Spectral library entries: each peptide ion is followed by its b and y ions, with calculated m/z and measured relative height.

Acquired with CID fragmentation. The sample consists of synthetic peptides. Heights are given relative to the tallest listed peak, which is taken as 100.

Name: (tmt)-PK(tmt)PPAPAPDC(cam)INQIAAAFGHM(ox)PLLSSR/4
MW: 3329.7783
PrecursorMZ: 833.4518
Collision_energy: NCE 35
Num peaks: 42
342.7441 2 b2++
475.3154 8 b5++
478.7527 1 y8++
559.3604 9 b7++
580.7977 1 y10++
616.3162 10 y11++
665.4002 2 b9++
672.4039 7 y6+
684.4809 2 b2+
687.3533 1 y13++
738.6980 2 y20+++
745.4155 5 b10++
781.5336 1 b3+
801.9575 6 b11++
807.9247 5 y15++
818.4070 100 y23+++
819.4393 6 y7+
838.1227 3 b20+++
858.9790 4 b12++
864.9462 1 y16++
883.1088 1 y25+++
921.4882 1 y17++
923.0083 3 b13++
949.6235 4 b5+
956.4982 2 y8+
979.5504 3 b14++
994.8748 2 b24+++
1001.5035 2 y18++
1013.5197 5 y9+
1015.0689 3 b15++
1050.5874 1 b16++
1059.0170 5 y19++
1086.1060 3 b17++
1107.5433 3 y20++
1117.7134 2 b7+
1159.6403 4 b18++
1160.5881 4 y10+
1188.1509 3 b19++
1191.5883 4 y22++
1231.6252 1 y11+
1302.6624 1 y12+
1373.6995 1 y13+

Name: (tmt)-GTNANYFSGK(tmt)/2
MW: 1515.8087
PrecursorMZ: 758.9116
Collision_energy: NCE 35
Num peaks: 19
287.1917 12 b1+
376.2757 23 y1+
388.2393 15 b2+
433.2972 48 y2+
502.2823 52 b3+
520.3292 93 y3+
573.3194 38 b4+
615.8195 1 y9++
667.3976 100 y4+
687.3623 78 b5+
830.4610 65 y5+
850.4257 79 b6+
944.5039 63 y6+
997.4941 60 b7+
1015.5410 39 y7+
1084.5261 33 b8+
1129.5840 38 y8+
1141.5476 21 b9+
1230.6316 19 y9+

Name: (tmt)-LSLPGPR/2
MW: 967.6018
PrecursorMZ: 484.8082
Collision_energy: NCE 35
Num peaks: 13
175.1190 7 y1+
270.1686 1 y5++
272.1717 6 y2+
329.1932 4 y3+
343.2543 18 b1+
426.2459 33 y4+
430.2863 26 b2+
539.3300 8 y5+
543.3704 100 b3+
626.3621 40 y6+
640.4232 7 b4+
697.4446 63 b5+
794.4974 6 b6+

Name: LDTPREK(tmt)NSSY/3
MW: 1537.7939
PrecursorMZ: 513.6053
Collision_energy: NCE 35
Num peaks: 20
182.0812 16 y1+
229.1183 19 b2+
269.1132 11 y2+
330.1660 10 b3+
356.1452 5 y3+
414.2267 5 y5++
427.2187 4 b4+
470.1881 12 y4+
478.7480 11 y6++
535.3138 5 b7++
556.7985 23 y7++
583.3198 6 b5+
592.3353 10 b8++
605.3249 84 y8++
635.8513 20 b9++
655.8488 100 y9++
679.3673 47 b10++
712.3624 2 b6+
713.3622 44 y10++
827.4460 1 y5+